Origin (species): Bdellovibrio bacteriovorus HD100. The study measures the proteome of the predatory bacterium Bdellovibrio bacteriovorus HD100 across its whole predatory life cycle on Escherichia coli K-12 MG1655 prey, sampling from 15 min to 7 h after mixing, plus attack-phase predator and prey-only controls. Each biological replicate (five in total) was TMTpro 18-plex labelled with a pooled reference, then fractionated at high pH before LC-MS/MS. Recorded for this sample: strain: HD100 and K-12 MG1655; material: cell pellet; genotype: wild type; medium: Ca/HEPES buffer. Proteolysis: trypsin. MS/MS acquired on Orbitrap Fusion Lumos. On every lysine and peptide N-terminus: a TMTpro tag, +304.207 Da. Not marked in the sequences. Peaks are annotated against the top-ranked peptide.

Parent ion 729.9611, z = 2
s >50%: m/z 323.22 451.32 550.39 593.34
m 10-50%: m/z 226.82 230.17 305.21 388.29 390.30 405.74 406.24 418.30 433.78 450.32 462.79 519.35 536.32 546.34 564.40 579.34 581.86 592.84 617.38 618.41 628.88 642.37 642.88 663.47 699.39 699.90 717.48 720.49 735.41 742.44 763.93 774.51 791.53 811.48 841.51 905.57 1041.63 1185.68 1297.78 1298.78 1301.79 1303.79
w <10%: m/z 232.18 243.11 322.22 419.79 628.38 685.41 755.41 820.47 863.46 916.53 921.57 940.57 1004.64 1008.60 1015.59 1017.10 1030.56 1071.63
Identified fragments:
y1 +K 451.32
y4 +GFS 742.44
y5 +V 841.51
y6 +V 940.57
y7 +T 1041.63
b1 +L 418.30
b2 +T 519.35
b3 +V 618.41
b4 +V 717.48
b5 +G 774.51
b6 +F 921.57
b7 +S 1008.60
a1 390.30
tag ion 305.21
Peptide call: LTVVGFSK (99%)
Modifications: only the fixed ones; Monoisotopic mass: 1457.9103 Da; Precursor mass error: -1.8 ppm; Bonds covered: 7 of 7; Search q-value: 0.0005; Precursor neutral mass: 1457.908 Da; Order not fixed by the main ion series: none